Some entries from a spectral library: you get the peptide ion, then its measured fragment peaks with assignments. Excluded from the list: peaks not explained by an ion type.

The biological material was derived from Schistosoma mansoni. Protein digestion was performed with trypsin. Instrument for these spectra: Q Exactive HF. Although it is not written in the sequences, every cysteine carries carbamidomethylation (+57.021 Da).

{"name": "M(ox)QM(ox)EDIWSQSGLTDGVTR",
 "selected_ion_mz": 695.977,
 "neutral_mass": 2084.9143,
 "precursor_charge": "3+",
 "mz": [159.091, 175.119, 198.088, 201.123, 216.097, 276.101, 432.256, 547.284, 552.179, 603.206, 648.330, 649.196, 667.205, 716.290, 752.295, 761.415, 762.277, 780.289, 818.434, 887.459, 905.467, 966.368, 1016.502, 1033.520, 1120.558, 1288.636],
 "rel_int": [0.58, 0.18, 0.04, 0.04, 0.16, 0.10, 0.55, 0.14, 0.07, 0.05, 0.57, 0.04, 0.45, 0.10, 0.14, 0.20, 0.06, 0.46, 0.99, 0.05, 1.00, 0.07, 0.07, 0.06, 0.33, 0.06],
 "ion": ["immonium W", "y1", "int. SQ-H2O", "int. VT", "int. SQ", "b2", "y4", "y5", "b4", "b5-CH4SO", "y6", "b5-H2O", "b5", "b6-CH4SO", "a6", "y7", "b6-H2O", "b6", "y8", "y9-H2O", "y9", "b7", "y10-NH3", "y10", "y11", "y12-H2O"]}
Est. probability: 0.99

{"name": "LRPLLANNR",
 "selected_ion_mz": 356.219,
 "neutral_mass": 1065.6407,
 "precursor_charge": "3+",
 "mz": [86.097, 87.055, 127.086, 158.092, 175.119, 253.166, 270.192, 399.235, 403.205, 452.332, 474.241, 480.328],
 "rel_int": [1.00, 0.04, 0.09, 0.10, 0.41, 0.12, 0.05, 0.11, 0.10, 0.20, 0.27, 0.24],
 "ion": ["immonium L/I", "immonium N", "b2-NH3 2+", "y1-NH3", "y1", "b2-NH3", "b2", "y7 2+", "y3", "a4", "y4", "b4"]}
Est. probability: 0.99